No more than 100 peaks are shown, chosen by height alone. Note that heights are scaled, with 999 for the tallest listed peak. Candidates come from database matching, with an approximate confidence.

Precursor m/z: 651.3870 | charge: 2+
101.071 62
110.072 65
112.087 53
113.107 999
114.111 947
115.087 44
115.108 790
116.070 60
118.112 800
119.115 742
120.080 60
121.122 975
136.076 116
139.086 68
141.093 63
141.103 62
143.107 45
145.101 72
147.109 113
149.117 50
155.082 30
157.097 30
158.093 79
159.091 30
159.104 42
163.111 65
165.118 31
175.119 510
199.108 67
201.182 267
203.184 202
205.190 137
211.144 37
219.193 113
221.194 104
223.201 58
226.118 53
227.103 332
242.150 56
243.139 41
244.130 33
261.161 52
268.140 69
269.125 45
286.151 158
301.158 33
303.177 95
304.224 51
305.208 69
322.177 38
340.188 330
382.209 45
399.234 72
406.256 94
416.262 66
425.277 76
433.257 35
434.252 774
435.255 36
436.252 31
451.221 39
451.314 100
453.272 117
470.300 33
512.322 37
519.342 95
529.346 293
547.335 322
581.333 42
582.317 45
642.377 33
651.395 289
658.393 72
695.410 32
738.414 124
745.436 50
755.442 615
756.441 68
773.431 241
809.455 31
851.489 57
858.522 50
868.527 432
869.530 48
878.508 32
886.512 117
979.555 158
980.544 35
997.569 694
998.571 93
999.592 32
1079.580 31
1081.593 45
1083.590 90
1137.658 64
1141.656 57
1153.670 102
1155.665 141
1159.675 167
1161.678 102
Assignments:
113.107,tag reporter
121.122,tag reporter
114.111,tag reporter
118.112,tag reporter
115.108,tag reporter
434.252,b_1
119.115,tag reporter
755.442,y_6
175.119,y_1
868.527,y_7
227.103,int. PE
340.188,int. LPE
547.335,b_2
529.346,y_4
773.431,b_4
286.151,y_2-NH3
738.414,y_6-NH3
886.512,b_5
453.272,int. LPEL
519.342,a_2
303.177,y_2
406.256,a_1
158.093,y_1-NH3
399.234,y_3-NH3
658.393,y_5
756.441,y_6 isotope
199.108,int. PE-CO
416.262,y_3
101.071,immonium Q
851.489,y_7-NH3
242.150,int. LQ
112.087,immonium R-NH3
858.522,a_5
745.436,a_4
869.530,y_7 isotope
581.333,int. PELLQ
322.177,int. LPE-H2O
211.144,int. LP
512.322,y_4-NH3
435.255,b_1 isotope
642.377,parent-H2O++
999.592,b_6
Possible sequences:
* [iTRAQ8plex]-ELPELLQR (near certain, 99%)
Modifications: an iTRAQ 8-plex tag on the N-terminus
Molecular formula: C51[13C]7H100N15[15N]O17
Monoisotopic mass: 1300.7658 Da
Precursor mass error: -4.8 ppm
Matched intensity: 69%
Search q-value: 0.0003
Observed mass: 1300.759 Da
Order taken from the database: none

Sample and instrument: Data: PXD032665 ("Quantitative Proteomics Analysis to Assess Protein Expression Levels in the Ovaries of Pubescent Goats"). The biological source of the sample is Capra hircus. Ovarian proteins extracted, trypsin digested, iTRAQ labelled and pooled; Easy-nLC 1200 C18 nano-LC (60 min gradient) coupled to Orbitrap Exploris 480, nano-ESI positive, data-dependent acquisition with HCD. Recorded for this sample: strain: Anhui white goat; material: ovary; itraq mix: prepubertal and pubertal ovaries. Proteolysis: trypsin.